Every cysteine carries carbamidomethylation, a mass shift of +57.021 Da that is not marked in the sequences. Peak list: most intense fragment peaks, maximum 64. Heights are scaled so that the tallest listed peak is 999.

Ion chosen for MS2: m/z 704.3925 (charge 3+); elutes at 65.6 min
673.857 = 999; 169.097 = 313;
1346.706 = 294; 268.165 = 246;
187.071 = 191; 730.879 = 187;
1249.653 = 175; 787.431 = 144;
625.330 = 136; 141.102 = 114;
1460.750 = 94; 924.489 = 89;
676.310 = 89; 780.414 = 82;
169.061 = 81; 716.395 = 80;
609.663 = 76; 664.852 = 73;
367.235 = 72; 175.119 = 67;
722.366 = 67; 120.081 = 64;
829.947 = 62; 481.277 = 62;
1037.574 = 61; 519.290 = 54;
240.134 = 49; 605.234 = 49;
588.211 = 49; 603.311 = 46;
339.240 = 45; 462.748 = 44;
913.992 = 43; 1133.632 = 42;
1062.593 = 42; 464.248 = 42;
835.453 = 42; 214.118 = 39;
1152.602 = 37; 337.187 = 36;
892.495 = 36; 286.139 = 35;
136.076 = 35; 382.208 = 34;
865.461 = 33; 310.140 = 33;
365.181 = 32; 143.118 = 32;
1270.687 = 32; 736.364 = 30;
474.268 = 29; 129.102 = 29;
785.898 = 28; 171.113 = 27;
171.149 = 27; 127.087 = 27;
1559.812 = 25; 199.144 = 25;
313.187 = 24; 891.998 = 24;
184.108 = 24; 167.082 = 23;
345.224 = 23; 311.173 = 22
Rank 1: ISQIGGTALHAGIINFLTER
Match confidence: 0.90
Formula: C94H155N27O28 | Precursor error: +1.0 ppm | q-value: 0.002 | Specificity: one end was not made by the enzyme | Order taken from the database: I1-Q3, G5-L9, G12-I13, I14-E19
Explained peaks:
y1	175.119
Imm-F	120.081
b5-H2O	481.277
y10	1133.632
y9	1062.593
y16 2+	835.453
y7	892.495
y11	1270.687
y17 2+	891.998
b3-H2O	311.173

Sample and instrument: The sample: organism: Metallosphaera javensis; material: whole cells; treatment: none (host monoculture). Digestion enzyme: trypsin. Data were collected with HCD fragmentation on Orbitrap Exploris 480.